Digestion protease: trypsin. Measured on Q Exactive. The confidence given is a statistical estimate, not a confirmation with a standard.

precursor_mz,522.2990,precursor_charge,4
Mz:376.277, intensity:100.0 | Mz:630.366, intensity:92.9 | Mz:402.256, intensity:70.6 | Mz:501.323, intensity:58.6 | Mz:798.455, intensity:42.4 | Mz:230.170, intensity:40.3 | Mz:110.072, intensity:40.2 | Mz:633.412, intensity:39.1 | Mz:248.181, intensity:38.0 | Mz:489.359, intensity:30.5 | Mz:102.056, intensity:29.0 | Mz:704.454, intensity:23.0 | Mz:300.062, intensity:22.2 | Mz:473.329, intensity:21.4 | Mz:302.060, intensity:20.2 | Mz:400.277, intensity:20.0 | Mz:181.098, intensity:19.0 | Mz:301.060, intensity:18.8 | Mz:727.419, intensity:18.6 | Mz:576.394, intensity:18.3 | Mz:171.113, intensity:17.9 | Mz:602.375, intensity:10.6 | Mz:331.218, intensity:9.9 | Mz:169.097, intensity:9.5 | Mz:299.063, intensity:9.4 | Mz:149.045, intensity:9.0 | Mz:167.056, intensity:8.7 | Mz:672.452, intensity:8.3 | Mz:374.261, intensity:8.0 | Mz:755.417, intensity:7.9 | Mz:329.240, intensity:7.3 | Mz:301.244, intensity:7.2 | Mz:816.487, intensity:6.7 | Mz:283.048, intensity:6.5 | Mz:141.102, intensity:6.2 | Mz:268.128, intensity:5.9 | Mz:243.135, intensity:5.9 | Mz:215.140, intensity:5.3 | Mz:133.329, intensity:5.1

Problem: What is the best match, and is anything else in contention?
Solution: (tmt)-TAVEPALEGSPTAGSLK(tmt) [very high, 99%]

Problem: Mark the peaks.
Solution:
imm(E) 102.056
internal PA-CO 141.102
internal PA 169.097
internal AV 171.113
internal LE-CO 215.140
whole tag 230.170
internal LE 243.135
b1 331.218
a2 374.261
y1 376.277
b2 402.256
a3 473.329
y2 489.359
b3 501.323
y3 576.394
a4 602.375
b4 630.366
y4 633.412
y5 704.454
b5 727.419
b6 798.455

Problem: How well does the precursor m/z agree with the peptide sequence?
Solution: Compared with the calculated m/z (522.3004), the error amounts to -2.6 ppm.